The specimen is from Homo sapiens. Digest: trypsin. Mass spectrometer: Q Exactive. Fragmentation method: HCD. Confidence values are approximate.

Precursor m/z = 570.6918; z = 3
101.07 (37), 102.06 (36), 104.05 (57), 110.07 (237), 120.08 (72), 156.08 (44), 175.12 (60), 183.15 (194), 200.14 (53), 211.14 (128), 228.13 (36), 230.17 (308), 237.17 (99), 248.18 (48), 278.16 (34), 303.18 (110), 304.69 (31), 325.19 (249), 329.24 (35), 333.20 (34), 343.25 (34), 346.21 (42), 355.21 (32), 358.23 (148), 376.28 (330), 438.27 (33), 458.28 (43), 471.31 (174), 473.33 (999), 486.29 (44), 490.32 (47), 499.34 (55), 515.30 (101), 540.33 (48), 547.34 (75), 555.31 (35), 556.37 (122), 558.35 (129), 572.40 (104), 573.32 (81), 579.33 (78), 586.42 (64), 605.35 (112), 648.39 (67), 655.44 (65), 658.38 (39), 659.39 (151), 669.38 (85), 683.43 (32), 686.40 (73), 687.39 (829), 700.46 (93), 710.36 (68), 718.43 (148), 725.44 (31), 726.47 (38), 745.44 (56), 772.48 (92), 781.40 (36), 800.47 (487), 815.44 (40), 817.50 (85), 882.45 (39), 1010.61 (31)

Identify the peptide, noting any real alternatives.
[+229.1629]-QLSEIPLNLPK[+229.1629], confident

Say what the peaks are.
y1+ 376.28, y2+ 473.33, y2++ 237.17, y3+ 586.42, y4+ 700.46, b1+ 358.23, b2+ 471.31, b3+ 558.35, b4+ 687.39, b5+ 800.47, b7+ 1010.61, y4-NH3+ 683.43, b3-H2O+ 540.33, b4-H2O+ 669.38, a4+ 659.39, a5+ 772.48, internal IP-CO 183.15, internal LN-CO 200.14, internal IP 211.14, internal LN 228.13, internal PLN 325.19, internal IPLN 438.27, imm. Q 101.07, imm. E 102.06, whole tag 230.17

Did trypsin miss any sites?
No missed sites.

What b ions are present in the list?
b1, b2, b3, b4, b5 and b7.

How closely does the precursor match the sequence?
That is an error of +2.5 ppm, since the calculated m/z is 570.6904.

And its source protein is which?
Asporin (ASPN, Q9BXN1), residues 161 to 171.